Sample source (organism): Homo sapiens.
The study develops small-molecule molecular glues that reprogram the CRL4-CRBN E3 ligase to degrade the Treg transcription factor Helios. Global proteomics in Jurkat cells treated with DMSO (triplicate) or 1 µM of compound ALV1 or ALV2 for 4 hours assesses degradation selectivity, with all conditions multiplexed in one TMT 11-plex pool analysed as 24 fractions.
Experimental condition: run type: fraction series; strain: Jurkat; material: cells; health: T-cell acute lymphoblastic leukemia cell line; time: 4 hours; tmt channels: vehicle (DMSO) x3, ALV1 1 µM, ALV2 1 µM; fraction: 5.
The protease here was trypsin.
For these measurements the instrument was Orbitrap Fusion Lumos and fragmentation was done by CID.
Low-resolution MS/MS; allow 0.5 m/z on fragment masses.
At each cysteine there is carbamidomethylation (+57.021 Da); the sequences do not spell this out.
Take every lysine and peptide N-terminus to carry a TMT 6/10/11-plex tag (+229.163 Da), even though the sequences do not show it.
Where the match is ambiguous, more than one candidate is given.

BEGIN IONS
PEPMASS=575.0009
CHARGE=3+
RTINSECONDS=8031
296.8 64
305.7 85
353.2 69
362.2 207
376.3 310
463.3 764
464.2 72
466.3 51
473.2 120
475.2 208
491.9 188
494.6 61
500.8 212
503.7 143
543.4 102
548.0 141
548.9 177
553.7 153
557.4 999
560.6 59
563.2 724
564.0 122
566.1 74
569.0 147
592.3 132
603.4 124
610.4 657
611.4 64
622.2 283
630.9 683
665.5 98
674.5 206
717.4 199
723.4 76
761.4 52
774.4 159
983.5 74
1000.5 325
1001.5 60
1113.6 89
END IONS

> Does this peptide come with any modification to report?
Yes. The peptide carries the following: oxidation on M9.

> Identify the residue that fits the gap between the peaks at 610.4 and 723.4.
Observed 113.0, residue mass 113.1, matched to leucine or isoleucine (L/I).

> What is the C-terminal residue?
K = lysine.

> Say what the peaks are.
376.3 = y1 | 463.3 = y2 | 610.4 = y3 | 305.7 = y3++ | 723.4 = y4 | 362.2 = y4++ | 475.2 = y6++ | 503.7 = y7++ | 560.6 = y8++ | 603.4 = b3 | 717.4 = b4 | 774.4 = b5 | 1000.5 = b7 | 500.8 = b7++ | 1113.6 = b8 | 557.4 = b8++ | 630.9 = b9++ | 674.5 = b10++ | 592.3 = y3-H2O | 466.3 = y6-H2O++ | 983.5 = b7-NH3 | 491.9 = b7-H2O++ | 665.5 = b10-H2O++ or y10-NH3++ | 569.0 = prec-H2O+++ | 464.2 = y2 iso1 | 611.4 = y3 iso1 | 1001.5 = b7 iso1

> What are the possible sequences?
- FLINGPEIM[+15.9949]SK: 0.99

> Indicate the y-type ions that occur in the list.
y1, y2, y3, y4, y6, y7 and y8.

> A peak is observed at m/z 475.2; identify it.
That's y6++ at m/z 475.2, in other words the last 6 residues (PEIMSK), charge 2+.

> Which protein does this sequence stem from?
Transitional endoplasmic reticulum ATPase (VCP, P55072), residues 267 to 277.

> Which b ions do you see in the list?
b3, b4, b5, b7, b8, b9 and b10.